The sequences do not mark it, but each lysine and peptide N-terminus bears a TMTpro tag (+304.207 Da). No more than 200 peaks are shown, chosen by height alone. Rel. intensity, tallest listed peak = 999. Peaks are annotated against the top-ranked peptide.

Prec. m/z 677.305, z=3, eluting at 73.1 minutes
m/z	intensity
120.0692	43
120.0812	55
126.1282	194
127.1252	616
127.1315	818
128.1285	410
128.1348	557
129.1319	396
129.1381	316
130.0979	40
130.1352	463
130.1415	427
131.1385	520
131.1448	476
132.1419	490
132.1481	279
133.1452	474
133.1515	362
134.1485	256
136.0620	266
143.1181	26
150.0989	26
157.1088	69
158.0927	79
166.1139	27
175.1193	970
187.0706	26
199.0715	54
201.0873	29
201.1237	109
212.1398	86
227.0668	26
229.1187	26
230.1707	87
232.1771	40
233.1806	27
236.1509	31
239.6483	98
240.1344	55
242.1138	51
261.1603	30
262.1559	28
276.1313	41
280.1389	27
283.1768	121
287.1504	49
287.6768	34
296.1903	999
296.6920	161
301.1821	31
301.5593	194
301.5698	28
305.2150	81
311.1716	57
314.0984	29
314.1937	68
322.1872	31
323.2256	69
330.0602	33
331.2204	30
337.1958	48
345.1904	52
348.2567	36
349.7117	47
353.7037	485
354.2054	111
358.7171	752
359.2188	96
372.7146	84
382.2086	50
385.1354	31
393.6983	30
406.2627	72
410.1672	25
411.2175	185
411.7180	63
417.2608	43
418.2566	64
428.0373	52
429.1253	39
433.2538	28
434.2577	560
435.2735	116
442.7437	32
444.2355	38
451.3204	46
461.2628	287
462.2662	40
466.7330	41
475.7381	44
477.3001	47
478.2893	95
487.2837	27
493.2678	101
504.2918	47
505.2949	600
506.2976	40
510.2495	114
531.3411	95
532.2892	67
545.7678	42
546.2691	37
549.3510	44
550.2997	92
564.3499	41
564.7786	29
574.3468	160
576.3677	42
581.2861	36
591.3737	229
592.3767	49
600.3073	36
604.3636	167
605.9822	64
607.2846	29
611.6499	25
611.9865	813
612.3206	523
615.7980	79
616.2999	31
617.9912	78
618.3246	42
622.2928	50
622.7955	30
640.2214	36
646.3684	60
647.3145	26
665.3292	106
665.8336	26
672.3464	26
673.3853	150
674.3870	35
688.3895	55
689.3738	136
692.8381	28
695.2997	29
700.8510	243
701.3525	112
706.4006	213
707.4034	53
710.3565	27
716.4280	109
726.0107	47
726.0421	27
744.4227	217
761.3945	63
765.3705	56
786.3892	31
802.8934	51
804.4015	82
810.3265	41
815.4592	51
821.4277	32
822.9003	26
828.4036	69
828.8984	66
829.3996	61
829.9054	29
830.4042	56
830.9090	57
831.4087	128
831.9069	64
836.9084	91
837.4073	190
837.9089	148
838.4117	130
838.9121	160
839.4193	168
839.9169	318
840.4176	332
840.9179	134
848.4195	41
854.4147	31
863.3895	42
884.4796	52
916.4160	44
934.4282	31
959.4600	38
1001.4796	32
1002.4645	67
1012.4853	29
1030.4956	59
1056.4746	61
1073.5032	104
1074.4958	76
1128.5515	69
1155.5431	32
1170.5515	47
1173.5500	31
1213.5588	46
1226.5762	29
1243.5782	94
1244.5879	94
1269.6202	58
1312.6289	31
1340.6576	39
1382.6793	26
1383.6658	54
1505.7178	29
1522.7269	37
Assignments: 175.1193 y1, 331.2204 y2, 166.1139 y2^2, 478.2893 y3, 239.6483 y3^2, 591.3737 y4, 296.1903 y4^2, 706.4006 y5, 353.7037 y5^2, 821.4277 y6, 411.2175 y6^2, 475.7381 y7^2, 434.2577 b1, 505.2949 b2, 604.3636 b3, 157.1088 y1-18, 158.0927 y1-17, 314.1937 y2-17, 461.2628 y3-17, 574.3468 y4-17, 287.6768 y4-17^2, 688.3895 y5-18, 689.3738 y5-17, 345.1904 y5-17^2, 804.4015 y6-17, 466.7330 y7-18^2, 510.2495 y8-98^2, 545.7678 y9-98^2, 581.2861 y10-98^2, 487.2837 b2-18, 673.3853 b4-98, 744.4227 b5-98, 815.4592 b6-98, 406.2627 a1, 477.3001 a2, 576.3677 a3, 201.1237 internal DI-28, 229.1187 internal DI, 261.1603 internal IF, 417.2608 internal IFR, 532.2892 internal DIFR, 120.0812 imm(F), 305.2150 intact tag, 126.1282 reporter ion, 127.1252 reporter ion, 127.1315 reporter ion, 128.1285 reporter ion, 128.1348 reporter ion, 129.1319 reporter ion, 129.1381 reporter ion, 130.1352 reporter ion, 130.1415 reporter ion, 131.1385 reporter ion, 131.1448 reporter ion, 132.1419 reporter ion, 132.1481 reporter ion, 133.1452 reporter ion, 133.1515 reporter ion, 134.1485 reporter ion, 296.6920 y4^2+i, 354.2054 y5^2+i, 411.7180 y6^2+i, 462.2662 y3-17+i, 506.2976 b2+i, 546.2691 y9-98^2+i, 592.3767 y4+i, 674.3870 b4-98+i, 707.4034 y5+i
Possible sequences: {"EAVS[Phospho]AAS[Phospho]EDDIFRR": "99%"}
Molecular formula: C73[13C]7H131N21[15N]2O34P2
Backbone bonds with an ion: 10 of 13
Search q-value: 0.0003
Protein: Voltage-dependent L-type calcium channel subunit alpha-1C (Cacna1c, Q01815)
Position in protein: 1685-1698
Species: Mus musculus
Precursor neutral mass: 2028.893 Da
Stretches of unproven order: S4-S7

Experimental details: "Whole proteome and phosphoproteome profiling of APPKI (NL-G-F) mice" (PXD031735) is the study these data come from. Material from Mus musculus was analysed. Experimental condition: material: brain. Digestion was done with trypsin. Instrument = Q Exactive HF; fragmentation = HCD.